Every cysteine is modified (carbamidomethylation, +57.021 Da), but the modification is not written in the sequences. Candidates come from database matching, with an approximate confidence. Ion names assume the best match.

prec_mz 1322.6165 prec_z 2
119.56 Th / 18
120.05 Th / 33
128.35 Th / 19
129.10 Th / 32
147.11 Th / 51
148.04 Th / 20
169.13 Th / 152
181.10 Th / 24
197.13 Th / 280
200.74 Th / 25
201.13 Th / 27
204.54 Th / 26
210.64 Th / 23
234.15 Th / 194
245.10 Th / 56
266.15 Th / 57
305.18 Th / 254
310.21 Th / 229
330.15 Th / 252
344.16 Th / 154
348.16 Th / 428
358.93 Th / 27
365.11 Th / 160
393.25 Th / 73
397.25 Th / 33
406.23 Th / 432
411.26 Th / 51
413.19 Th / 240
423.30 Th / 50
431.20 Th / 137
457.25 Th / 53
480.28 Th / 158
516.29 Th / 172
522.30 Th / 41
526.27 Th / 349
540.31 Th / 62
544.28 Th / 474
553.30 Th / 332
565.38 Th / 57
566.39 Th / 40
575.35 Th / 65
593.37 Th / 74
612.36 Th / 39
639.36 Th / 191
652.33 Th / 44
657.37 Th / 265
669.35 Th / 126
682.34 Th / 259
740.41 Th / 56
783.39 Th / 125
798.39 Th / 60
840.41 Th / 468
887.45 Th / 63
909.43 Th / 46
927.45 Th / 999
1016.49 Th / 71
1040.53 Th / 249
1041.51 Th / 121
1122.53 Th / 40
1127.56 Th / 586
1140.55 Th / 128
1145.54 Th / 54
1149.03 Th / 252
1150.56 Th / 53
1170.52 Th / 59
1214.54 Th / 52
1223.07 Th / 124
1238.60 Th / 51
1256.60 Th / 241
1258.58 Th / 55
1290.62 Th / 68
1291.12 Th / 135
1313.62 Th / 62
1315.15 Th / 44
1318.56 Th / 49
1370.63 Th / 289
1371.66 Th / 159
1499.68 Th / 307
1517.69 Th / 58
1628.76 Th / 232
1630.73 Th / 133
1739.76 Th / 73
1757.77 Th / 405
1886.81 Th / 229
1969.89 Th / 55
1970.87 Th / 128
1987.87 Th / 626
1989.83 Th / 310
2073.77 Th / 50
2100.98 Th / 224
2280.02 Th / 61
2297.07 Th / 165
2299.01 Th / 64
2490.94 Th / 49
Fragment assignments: 147.11 (y1), 234.15 (y2), 305.18 (y3), 406.23 (y4), 553.30 (y5), 682.34 (y6), 783.39 (y7), 840.41 (y8), 927.45 (y9), 1040.53 (y10), 1127.56 (y11), 1256.60 (y12), 1370.63 (y13), 1499.68 (y14), 1628.76 (y15), 1757.77 (y16), 1886.81 (y17), 1987.87 (y18), 2100.98 (y19), 2297.07 (y21), 1149.03 (y21++), 201.13 (b2), 348.16 (b3), 544.28 (b5), 657.37 (b6), 887.45 (b8), 1016.49 (b9), 1145.54 (b10), 1517.69 (b13), 129.10 (y1-H2O), 909.43 (y9-H2O), 1238.60 (y12-H2O), 1739.76 (y16-H2O), 1969.89 (y18-H2O), 1970.87 (y18-NH3), 2280.02 (y21-NH3), 1140.55 (y21-NH3++), 330.15 (b3-H2O), 480.28 (b5-CH4SO), 526.27 (b5-H2O), 593.37 (b6-CH4SO), 639.36 (b6-H2O), 740.41 (b7-H2O), 516.29 (a5), 1290.62 (p-CH4SO++), 1313.62 (p-H2O++), 169.13 (int(PV-CO)), 197.13 (int(PV)), 245.10 (int(M[Oxidation]P)), 310.21 (int(PVI)), 344.16 (int(M[Oxidation]PV)), 411.26 (int(PVIT)), 431.20 (int(SM[Oxidation]PV)), 457.25 (int(M[Oxidation]PVI)), 540.31 (int(PVITE)), 669.35 (int(PVITEE)), 1291.12 (p-CH4SO++ isotope)
Match: LSM[Oxidation]PVITEEEENESLSGTEFTASK
Conf.: 0.99
PTMs: oxidation on M3
Formula: C111H178N26O46S
Monoisotopic mass: 2643.2109 Da
Bonds covered: 21 of 23
Taxon: Homo sapiens
Stretches of unproven order: L1-S2, P4-V5

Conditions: Taxonomy: Homo sapiens. The experiment used HCD for fragmentation.